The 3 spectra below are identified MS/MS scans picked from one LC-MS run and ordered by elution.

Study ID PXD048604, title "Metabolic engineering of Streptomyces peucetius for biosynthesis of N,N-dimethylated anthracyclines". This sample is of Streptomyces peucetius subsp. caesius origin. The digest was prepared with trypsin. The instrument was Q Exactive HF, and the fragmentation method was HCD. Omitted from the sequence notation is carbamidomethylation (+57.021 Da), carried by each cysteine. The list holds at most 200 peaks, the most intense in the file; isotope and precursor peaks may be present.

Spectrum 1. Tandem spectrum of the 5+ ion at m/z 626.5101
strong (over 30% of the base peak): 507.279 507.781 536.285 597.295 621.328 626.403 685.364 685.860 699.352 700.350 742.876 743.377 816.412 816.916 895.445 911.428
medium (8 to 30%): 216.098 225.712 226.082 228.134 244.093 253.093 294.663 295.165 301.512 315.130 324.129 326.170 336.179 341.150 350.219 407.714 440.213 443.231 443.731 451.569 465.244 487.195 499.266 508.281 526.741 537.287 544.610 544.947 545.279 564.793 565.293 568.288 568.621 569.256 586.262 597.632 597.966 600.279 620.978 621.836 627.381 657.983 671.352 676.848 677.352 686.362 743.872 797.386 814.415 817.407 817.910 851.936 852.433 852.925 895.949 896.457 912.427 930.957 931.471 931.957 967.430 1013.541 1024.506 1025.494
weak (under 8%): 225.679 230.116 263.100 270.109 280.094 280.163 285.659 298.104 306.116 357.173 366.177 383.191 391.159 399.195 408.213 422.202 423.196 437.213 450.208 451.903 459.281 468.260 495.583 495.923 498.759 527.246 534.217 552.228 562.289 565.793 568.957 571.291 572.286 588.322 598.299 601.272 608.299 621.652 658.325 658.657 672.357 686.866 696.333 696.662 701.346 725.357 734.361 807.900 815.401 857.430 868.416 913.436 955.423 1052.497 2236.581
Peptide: VLHDAYPDLNEASAFDQIDKAPEERQR with an M+1 precursor
Chance of being right: 0.99
Alternatives: n/a
Annotation: 216.098 [int NE-CO], 226.082 [int NE-H2O], 228.134 [int LN], 244.093 [int NE], 253.093 [int HD], 285.659 [y4-H2O++], 294.663 [y4++], 295.165 [y4++ M+1], 315.130 [int NEA], 324.129 [int HDA], 326.170 [int PDL], 350.219 [b3], 366.177 [int LHD], 391.159 [int FDQ], 399.195 [y6-NH3++], 407.714 [y6++], 408.213 [y6++ M+1], 437.213 [int LHDA], 440.213 [int PDLN], 443.231 [y7++], 443.731 [y7++ M+1], 459.281 [y3], 465.244 [b4], 487.195 [int HDAY], 495.583 [y12+++], 498.759 [y8-NH3++], 507.279 [y8++], 507.781 [y8++ M+1], 508.281 [y8++ M+2], 536.285 [b5], 537.287 [b5 M+1], 544.610 [y13+++], 544.947 [y13+++ M+1], 545.279 [y13+++ M+2], 564.793 [y9++], 565.293 [y9++ M+1], 565.793 [y9++ M+2], 568.288 [y14+++], 568.621 [y14+++ M+1], 568.957 [y14+++ M+2], 569.256 [int PDLNE], 571.291 [y4-NH3], 588.322 [y4], 597.295 [y15+++], 597.632 [y15+++ M+1], 597.966 [y15+++ M+2], 598.299 [y15+++ M+3], 620.978 [y16+++], 621.328 [y10++], 671.352 [a6], 672.357 [a6 M+1], 676.848 [y11-NH3++], 677.352 [y11-NH3++ M+1], 685.364 [y11++], 685.860 [y11++ M+1], 686.362 [y11++ M+2], 686.866 [y11++ M+3], 699.352 [b6], 700.350 [b6 M+1], 734.361 [y12-NH3++], 742.876 [y12++], 743.377 [y12++ M+1], 743.872 [y12++ M+2], 797.386 [y6-NH3], 807.900 [y13-NH3++], 814.415 [y6], 816.412 [y13++], 816.916 [y13++ M+1], 851.936 [y14++], 852.433 [y14++ M+1], 868.416 [y7-NH3], 895.445 [y15++], 895.949 [y15++ M+1], 896.457 [y15++ M+2], 911.428 [b8], 912.427 [b8 M+1], 913.436 [b8 M+2], 930.957 [y16++], 1013.541 [y8], 1024.506 [b9], 1052.497 [y18++]

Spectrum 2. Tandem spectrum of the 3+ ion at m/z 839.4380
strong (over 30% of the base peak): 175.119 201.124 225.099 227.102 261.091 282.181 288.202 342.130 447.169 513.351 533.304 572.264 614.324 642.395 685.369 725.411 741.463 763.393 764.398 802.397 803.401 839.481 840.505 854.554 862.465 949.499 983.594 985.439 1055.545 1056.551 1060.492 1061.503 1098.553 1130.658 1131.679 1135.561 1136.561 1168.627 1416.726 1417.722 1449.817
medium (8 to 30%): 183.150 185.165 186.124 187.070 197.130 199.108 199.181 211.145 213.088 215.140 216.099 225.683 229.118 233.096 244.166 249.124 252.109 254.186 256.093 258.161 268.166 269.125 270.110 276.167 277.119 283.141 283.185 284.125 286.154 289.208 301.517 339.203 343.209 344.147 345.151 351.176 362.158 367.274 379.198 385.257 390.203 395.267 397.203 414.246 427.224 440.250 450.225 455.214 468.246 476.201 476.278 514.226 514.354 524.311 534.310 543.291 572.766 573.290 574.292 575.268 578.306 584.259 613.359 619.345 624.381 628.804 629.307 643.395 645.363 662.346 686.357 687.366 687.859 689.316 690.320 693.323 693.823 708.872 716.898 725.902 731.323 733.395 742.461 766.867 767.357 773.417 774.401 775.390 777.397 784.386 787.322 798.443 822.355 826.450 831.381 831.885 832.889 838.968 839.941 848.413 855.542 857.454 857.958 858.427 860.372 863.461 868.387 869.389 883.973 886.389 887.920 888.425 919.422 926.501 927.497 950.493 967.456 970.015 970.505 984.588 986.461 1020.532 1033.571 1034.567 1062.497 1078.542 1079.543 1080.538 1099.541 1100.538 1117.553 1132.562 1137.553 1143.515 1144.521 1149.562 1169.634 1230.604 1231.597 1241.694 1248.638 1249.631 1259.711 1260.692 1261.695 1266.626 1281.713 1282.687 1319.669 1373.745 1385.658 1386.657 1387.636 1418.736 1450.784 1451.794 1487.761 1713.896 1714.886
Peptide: SHHNVGGLPEDLEFELVEPLRK with an M+1 precursor
Chance of being right: 0.99
Alternatives: n/a
Annotation: 225.099 [b2], 268.166 [int GLP], 342.130 [int PED], 344.147 [b3-H2O], 345.151 [b3-H2O M+1], 351.176 [int HNV], 362.158 [b3], 390.203 [int LEF], 450.225 [b9++], 455.214 [int LPED], 476.201 [b4], 513.351 [y4], 514.354 [y4 M+1], 572.264 [b11++], 572.766 [b11++ M+1], 575.268 [b5], 584.259 [int PEDLE], 624.381 [y5-H2O], 628.804 [b12++], 629.307 [b12++ M+1], 642.395 [y5], 643.395 [y5 M+1], 689.316 [b7], 690.320 [b7 M+1], 693.323 [b13++], 693.823 [b13++ M+1], 731.323 [int PEDLEF], 741.463 [y6], 742.461 [y6 M+1], 766.867 [b14++], 774.401 [a8], 784.386 [b8-H2O], 802.397 [b8], 803.401 [b8 M+1], 831.381 [b15++], 831.885 [b15++ M+1], 854.554 [y7], 857.454 [y14++], 857.958 [y14++ M+1], 887.920 [b16++], 888.425 [b16++ M+1], 983.594 [y8], 1098.553 [b20-NH3++], 1130.658 [y9], 1143.515 [b11], 1144.521 [b11 M+1], 1241.694 [y10-H2O], 1259.711 [y10], 1385.658 [b13], 1386.657 [b13 M+1], 1713.896 [y14], 1714.886 [y14 M+1]

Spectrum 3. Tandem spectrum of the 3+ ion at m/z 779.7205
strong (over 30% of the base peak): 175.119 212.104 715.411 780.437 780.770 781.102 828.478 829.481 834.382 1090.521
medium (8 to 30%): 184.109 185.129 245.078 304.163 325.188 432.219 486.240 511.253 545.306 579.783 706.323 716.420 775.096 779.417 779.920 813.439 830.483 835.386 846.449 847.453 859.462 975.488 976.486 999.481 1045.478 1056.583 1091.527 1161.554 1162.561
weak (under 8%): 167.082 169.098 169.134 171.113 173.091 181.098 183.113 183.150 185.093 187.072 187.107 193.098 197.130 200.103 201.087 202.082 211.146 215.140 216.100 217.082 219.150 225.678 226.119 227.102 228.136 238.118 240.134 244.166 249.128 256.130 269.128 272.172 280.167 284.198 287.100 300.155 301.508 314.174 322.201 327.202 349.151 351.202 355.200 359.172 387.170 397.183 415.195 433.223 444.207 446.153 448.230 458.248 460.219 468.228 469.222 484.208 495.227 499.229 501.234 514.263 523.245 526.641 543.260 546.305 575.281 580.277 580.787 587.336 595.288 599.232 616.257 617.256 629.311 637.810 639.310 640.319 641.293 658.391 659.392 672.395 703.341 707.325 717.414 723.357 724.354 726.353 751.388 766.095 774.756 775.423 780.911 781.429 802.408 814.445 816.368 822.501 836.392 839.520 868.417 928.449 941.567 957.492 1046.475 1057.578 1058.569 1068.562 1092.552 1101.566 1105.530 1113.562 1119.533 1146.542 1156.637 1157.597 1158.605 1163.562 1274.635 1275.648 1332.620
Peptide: MPSAVGYQP[Oxidation]NLADEMGLLQER with an M+2 precursor
Chance of being right: 0.90
Alternatives: n/a
Annotation: 175.119 [y1], 228.136 [int AVG], 238.118 [int PSA-H2O], 256.130 [int PSA], 284.198 [int GLL], 300.155 [int LAD], 304.163 [y2], 349.151 [int GYQ], 355.200 [int PSAV], 387.170 [b4], 415.195 [y3-NH3], 432.219 [y3], 433.223 [y3 M+1], 468.228 [b5-H2O], 486.240 [b5], 543.260 [b6], 545.306 [y4], 546.305 [y4 M+1], 575.281 [int PSAVGY], 629.311 [y11-NH3++], 658.391 [y5], 659.392 [y5 M+1], 706.323 [b7], 707.325 [b7 M+1], 715.411 [y6], 716.420 [y6 M+1], 816.368 [b8-H2O], 834.382 [b8], 835.386 [b8 M+1], 836.392 [b8 M+2], 846.449 [y7], 847.453 [y7 M+1], 957.492 [y8-H2O], 975.488 [y8], 976.486 [y8 M+1], 1090.521 [y9], 1091.527 [y9 M+1], 1161.554 [y10], 1162.561 [y10 M+1], 1163.562 [y10 M+2], 1274.635 [y11], 1275.648 [y11 M+1]